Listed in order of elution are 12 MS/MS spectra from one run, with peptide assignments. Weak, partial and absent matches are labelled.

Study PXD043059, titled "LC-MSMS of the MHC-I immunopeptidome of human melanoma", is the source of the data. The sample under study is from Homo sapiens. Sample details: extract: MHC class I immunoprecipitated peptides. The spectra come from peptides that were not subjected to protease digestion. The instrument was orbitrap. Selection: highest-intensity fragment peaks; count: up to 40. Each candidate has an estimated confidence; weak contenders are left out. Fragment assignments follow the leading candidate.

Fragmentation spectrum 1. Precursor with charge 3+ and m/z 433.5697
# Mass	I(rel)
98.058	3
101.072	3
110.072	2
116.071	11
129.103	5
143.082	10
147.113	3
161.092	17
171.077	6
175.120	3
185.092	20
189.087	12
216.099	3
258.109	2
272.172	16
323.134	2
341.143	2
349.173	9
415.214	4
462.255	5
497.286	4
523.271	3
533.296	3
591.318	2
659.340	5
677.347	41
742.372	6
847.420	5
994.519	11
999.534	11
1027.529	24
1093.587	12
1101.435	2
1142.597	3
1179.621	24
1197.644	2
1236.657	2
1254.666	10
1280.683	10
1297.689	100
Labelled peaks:
a2 161.092
b2-H2O 171.077
y1 175.120
b2 189.087
y2 272.172
y9-NH3 994.519
a10 999.534
b10 1027.529
y10-NH3 1093.587
y11 1197.644
Suggested sequence: TSVSRPGRGEPR (90%)

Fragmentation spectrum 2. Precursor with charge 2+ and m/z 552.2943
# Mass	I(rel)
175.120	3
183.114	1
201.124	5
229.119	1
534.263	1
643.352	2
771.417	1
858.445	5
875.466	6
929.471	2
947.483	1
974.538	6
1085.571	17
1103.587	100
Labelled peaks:
y1 175.120
a2 201.124
b2 229.119
y5-NH3 643.352
y7-NH3 771.417
y8-NH3 858.445
y8 875.466
b9 929.471
y9 974.538
prec 1103.587
Suggested sequence: EVSGATVRER (90%)

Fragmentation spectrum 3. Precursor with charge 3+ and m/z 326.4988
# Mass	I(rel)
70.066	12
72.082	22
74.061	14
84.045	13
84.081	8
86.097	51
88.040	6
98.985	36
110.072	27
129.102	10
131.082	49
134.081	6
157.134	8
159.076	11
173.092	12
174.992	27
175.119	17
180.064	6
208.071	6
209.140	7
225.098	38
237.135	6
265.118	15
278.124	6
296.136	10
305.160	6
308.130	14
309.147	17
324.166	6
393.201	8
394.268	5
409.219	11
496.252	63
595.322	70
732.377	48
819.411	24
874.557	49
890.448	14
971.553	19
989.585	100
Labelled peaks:
Imm-V 72.082
Imm-H 110.072
a2 131.082
b2 159.076
y1 175.119
int. HV-CO 209.140
int. SH 225.098
int. HV 237.135
int. ASH-H2O 278.124
int. ASH 296.136
y2-NH3 305.160
int. SHV 324.166
y3 409.219
y4 496.252
y5 595.322
y6 732.377
y7 819.411
y8 890.448
Suggested sequence: SASHVSSFR (99%)

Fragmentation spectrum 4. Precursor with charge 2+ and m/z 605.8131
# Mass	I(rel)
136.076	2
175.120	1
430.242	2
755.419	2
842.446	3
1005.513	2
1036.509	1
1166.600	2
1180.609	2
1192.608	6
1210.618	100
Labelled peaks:
Imm-Y 136.076
y1 175.120
y4 430.242
y7-NH3 755.419
y8-NH3 842.446
y9-NH3 1005.513
b10 1036.509
prec 1210.618
Suggested sequence: STYSSVRPASR (60%)

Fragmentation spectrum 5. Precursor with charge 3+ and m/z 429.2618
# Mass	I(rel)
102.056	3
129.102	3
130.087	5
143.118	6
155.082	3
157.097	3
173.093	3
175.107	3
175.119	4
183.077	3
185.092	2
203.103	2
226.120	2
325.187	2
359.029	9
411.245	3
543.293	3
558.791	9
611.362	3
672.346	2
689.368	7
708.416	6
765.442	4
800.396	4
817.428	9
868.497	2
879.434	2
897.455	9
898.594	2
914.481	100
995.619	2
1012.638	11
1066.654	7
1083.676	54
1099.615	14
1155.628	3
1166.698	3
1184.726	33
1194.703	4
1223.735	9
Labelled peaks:
a2 175.107
y1 175.119
b2-H2O 185.092
b2 203.103
y7 898.594
y8-NH3 995.619
y8 1012.638
y9-NH3 1066.654
y9 1083.676
y10 1184.726
Suggested sequence: TTANVRIIKNR (99%)

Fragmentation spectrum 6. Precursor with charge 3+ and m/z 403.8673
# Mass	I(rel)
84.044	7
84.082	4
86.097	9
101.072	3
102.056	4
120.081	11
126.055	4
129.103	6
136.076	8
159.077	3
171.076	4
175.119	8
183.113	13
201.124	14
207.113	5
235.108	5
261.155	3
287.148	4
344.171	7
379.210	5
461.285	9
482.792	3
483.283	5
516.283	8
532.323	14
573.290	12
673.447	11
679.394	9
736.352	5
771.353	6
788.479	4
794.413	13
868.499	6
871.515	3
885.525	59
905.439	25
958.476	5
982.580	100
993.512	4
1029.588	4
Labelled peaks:
Imm-E-H2O 84.044
Imm-K-NH3 84.082
Imm-Q 101.072
a1 102.056
Imm-F 120.081
y1-H2O 129.103
y2-NH3 201.124
y4 461.285
y5 532.323
y6 679.394
y7 794.413
y8-NH3 905.439
y9 993.512
Suggested sequence: ESAQDFASRAK (99%)

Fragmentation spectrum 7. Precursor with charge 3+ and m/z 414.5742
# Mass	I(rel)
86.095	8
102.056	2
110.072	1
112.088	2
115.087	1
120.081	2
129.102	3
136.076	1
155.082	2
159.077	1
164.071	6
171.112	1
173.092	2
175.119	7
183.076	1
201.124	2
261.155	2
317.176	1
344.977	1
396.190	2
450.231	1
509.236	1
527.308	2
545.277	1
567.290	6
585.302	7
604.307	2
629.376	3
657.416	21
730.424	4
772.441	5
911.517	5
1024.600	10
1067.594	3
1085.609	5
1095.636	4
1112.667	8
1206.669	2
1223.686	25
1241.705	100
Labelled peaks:
Imm-L/I 86.095
a1 102.056
Imm-R-NH3 112.088
a2 173.092
y1 175.119
b2-H2O 183.076
y4-NH3 527.308
b5-H2O 567.290
b5 585.302
y5 657.416
y6 772.441
y7-NH3 911.517
y8-NH3 1024.600
b9 1067.594
y9-NH3 1095.636
y9 1112.667
prec 1241.705
Suggested sequence: EALRDLNVRR (90%)

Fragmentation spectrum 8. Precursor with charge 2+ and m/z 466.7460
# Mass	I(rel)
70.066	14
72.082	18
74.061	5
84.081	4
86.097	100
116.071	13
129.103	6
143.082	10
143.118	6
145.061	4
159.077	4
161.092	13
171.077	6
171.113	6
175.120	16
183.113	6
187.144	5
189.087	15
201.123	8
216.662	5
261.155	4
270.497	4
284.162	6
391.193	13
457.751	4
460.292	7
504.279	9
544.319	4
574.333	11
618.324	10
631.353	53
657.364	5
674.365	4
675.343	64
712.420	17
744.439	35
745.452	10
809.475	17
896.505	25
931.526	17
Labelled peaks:
Imm-L/I 86.097
b2 145.061
y1 175.120
y3 391.193
y4 504.279
y5 618.324
y6 675.343
Suggested sequence: SGIGNISER (99%)
Probably mixed in: STLGNSVVR, charge 2, m/z 466.76; its peaks: b2 189.087, y4 460.292, y5 574.333, y6 631.353, y7 744.439

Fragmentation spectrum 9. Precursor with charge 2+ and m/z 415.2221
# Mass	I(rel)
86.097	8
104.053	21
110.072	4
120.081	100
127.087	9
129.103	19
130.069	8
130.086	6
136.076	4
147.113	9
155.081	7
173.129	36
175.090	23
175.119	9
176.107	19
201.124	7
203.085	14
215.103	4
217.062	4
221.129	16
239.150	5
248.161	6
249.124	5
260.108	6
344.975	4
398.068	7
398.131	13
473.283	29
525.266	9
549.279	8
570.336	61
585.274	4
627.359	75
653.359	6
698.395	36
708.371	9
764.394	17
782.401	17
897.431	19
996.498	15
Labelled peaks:
Imm-L/I 86.097
Imm-M 104.053
int. GP-CO 127.087
int. GP 155.081
a2 175.090
y1 175.119
b2 203.085
b3 260.108
y5 473.283
y6 570.336
y7 627.359
y8 698.395
Suggested sequence: MAGPGGLAR (99%)
Probably mixed in: FTVDEKNYTK, charge 3, m/z 415.54; its peaks: y1 147.113, y2 248.161, b2 249.124, y4 525.266, y5 653.359, y6 782.401, y7 897.431, y8 996.498

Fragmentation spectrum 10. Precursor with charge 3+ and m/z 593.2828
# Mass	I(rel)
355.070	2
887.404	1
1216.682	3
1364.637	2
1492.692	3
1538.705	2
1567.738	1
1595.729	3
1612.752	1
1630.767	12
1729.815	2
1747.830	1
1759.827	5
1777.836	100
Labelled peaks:
y9 887.404
y13 1364.637
y14 1492.692
b14-NH3 1538.705
b15-NH3 1595.729
b15 1612.752
y15-H2O 1630.767
prec 1777.836
Suggested sequence: [+42.0106]-SRQFSSRSGYRSGGGF (90%)

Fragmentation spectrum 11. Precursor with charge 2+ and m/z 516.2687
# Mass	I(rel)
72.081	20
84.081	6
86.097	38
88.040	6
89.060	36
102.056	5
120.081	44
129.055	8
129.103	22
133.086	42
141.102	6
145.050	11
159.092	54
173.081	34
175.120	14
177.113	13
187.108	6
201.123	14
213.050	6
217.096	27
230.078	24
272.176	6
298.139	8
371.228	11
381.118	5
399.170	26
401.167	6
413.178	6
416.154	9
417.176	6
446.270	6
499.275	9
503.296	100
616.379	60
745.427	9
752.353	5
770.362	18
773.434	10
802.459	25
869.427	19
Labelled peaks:
Imm-L/I 86.097
a1 88.040
Imm-W 159.092
y1 175.120
int. SI 201.123
b2-NH3 213.050
b2 230.078
int. LGSI 371.228
b3 416.154
y4 446.270
y5 503.296
y6 616.379
y7 802.459
Suggested sequence: DNWLGSIAR (99%)

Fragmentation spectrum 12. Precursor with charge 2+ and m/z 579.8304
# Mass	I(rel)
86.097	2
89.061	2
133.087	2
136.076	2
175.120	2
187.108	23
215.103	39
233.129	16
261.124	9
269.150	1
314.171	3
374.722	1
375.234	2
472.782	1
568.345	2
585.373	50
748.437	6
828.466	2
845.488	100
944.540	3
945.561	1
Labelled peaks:
Imm-L/I 86.097
Imm-Y 136.076
y1 175.120
a2 187.108
b2 215.103
int. PY-CO 233.129
int. PY 261.124
b3 314.171
y6++ 374.722
y3 375.234
y8++ 472.782
y5-NH3 568.345
y5 585.373
y6 748.437
y7-NH3 828.466
y7 845.488
Suggested sequence: DVVPYPISLR (99%)